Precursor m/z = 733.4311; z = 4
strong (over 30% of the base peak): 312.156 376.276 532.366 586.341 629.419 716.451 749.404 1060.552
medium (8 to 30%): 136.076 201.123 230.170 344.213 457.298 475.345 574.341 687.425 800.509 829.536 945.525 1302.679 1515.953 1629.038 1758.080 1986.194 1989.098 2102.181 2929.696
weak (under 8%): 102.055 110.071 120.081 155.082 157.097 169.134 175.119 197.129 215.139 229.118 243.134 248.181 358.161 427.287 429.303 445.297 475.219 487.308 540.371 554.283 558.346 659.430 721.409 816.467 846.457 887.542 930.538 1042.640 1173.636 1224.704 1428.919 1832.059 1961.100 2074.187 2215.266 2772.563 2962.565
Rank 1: (tmt)-NIEYPVDLEISK(tmt)ELLSPGVK(tmt) (almost certain, 99%)
Chemical formula: C126[13C]12H227N26[15N]3O39 | Calculated monoisotopic mass: 2929.6985 Da | Explained intensity: 91% | Cleavages seen: 19 of 19 | Source protein: Ubiquitin carboxyl-terminal hydrolase 10 (USP10, Q14694) | Neutral mass: 2929.695 Da
Fragment matches: 102.055 [imm(E)], 136.076 [imm(Y)], 155.082 [internal PG], 157.097 [internal GV], 169.134 [internal PV-28], 197.129 [internal PV], 201.123 [internal IS], 215.139 [internal IE-28], 229.118 [internal DL], 230.170 [tag ion], 243.134 [internal IE], 312.156 [internal PVD], 344.213 [b1], 358.161 [internal DLE], 376.276 [y1], 427.287 [internal SK(tmt)-18], 429.303 [a2], 445.297 [internal SK(tmt)], 457.298 [b2], 475.219 [internal YPVD], 475.345 [y2], 487.308 [internal K(tmt)E], 532.366 [y3], 554.283 [internal PVDLE], 558.346 [a3], 574.341 [internal SK(tmt)E], 586.341 [b3], 629.419 [y4], 687.425 [internal EISK(tmt)], 716.451 [y5], 721.409 [a4], 749.404 [b4], 829.536 [y6], 846.457 [b5], 930.538 [b12^2], 945.525 [b6], 1060.552 [b7], 1173.636 [b8], 1302.679 [b9], 1428.919 [y9], 1515.953 [y10], 1629.038 [y11], 1758.080 [y12], 1961.100 [a13], 1986.194 [y14], 1989.098 [b13], 2074.187 [a14], 2102.181 [b14], 2215.266 [b15]

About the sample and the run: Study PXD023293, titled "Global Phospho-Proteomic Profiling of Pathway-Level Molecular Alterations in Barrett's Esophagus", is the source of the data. organism=Homo sapiens. Biopsies lysed in 8 M urea, homogenized, reduced/alkylated, trypsin digested, TMT-11plex labelled and pooled; offline reverse-phase fractionation (discovery cohort); TiO2 phosphopeptide enrichment; Easy nLC 1200 nanoflow LC on Q Exactive HF-X, HCD; MaxQuant search. The sample: material: esophageal biopsy; multiplexed: Barrett's esophagus, paired adjacent normal and non-Barrett's control biopsies. The peptides come from proteins digested with trypsin. Instrument = Q Exactive HF-X. Processing: isotope clusters collapsed and converted to charge 1; other peaks left as measured.